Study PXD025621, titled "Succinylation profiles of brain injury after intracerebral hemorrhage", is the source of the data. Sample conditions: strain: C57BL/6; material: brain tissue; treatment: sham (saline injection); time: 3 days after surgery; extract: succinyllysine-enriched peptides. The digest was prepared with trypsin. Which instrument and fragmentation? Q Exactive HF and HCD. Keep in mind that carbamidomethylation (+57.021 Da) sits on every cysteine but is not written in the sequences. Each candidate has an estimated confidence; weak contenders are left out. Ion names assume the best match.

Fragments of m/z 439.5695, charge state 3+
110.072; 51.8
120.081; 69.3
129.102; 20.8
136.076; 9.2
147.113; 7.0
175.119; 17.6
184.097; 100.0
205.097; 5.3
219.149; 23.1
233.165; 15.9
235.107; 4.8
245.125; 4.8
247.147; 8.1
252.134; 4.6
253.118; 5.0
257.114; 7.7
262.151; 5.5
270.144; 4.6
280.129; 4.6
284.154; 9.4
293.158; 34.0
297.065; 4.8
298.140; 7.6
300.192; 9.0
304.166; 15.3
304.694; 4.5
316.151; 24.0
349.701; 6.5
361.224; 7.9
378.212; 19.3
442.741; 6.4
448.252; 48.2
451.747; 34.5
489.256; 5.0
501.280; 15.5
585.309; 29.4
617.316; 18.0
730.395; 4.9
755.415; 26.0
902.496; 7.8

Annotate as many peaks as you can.
y1	175.12
y2	262.15
y3	361.22
y4	448.25
y5	585.31
y5(2+)	293.16
y6(2+)	349.70
y7	755.42
y7(2+)	378.21
y8(2+)	451.75
y9(2+)	501.28
b2	316.15
y2-NH3	245.13
y5-H2O(2+)	284.15
y8-H2O(2+)	442.74
b2-H2O	298.14
int. FG	205.10
int. VFG	304.17
immonium H	110.07
immonium F	120.08

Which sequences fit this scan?
SK[+100.0160]VFGLHSVSR
Chance of being right: 99%
Other candidates: none

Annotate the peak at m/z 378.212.
It is y7(2+) at m/z 378.212: the last 7 residues (GLHSVSR), charge 2+.

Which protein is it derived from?
Dihydropyrimidinase-related protein 1 (Crmp1, P97427), residues 486 to 496.